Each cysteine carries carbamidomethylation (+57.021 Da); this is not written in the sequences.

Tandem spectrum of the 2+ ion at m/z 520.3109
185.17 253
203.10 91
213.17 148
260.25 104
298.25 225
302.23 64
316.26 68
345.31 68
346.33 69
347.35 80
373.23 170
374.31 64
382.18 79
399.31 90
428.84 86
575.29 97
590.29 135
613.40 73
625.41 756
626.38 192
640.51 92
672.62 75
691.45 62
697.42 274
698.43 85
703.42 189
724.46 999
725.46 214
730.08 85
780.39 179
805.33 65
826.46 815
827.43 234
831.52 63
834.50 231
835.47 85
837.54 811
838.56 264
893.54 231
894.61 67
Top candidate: TTLVDHLIK
Match confidence: 99%
Could also be: none
Modified residues: none; Error: -0.1 ppm; Source protein: Large ribosomal subunit assembly factor BipA (bipA, A0A150WCS3); Protein's organism: Bdellovibrio bacteriovorus; Precursor neutral mass: 1038.607 Da; Residues whose order the peaks leave open: D5-H6
Matched peaks:
m/z 260.25: y2
m/z 373.23: y3
m/z 625.41: y5
m/z 724.46: y6
m/z 837.54: y7
m/z 203.10: b2
m/z 316.26: b3
m/z 780.39: b7
m/z 893.54: b8
m/z 185.17: b2-H2O
m/z 298.25: b3-H2O
m/z 626.38: y5 isotope
m/z 725.46: y6 isotope
m/z 838.56: y7 isotope
m/z 894.61: b8 isotope

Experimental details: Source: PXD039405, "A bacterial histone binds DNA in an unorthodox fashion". The sample: organism: Bdellovibrio bacteriovorus; material: cells; extract: sucrose gradient top fraction (soluble cytosolic proteins); method: LTQ Orbitrap Velos, CID, 120 min stepped gradient. Peptides were produced with trypsin as the protease. Fragmentation = CID. Fragments were measured at unit resolution, so match them within 0.5 m/z.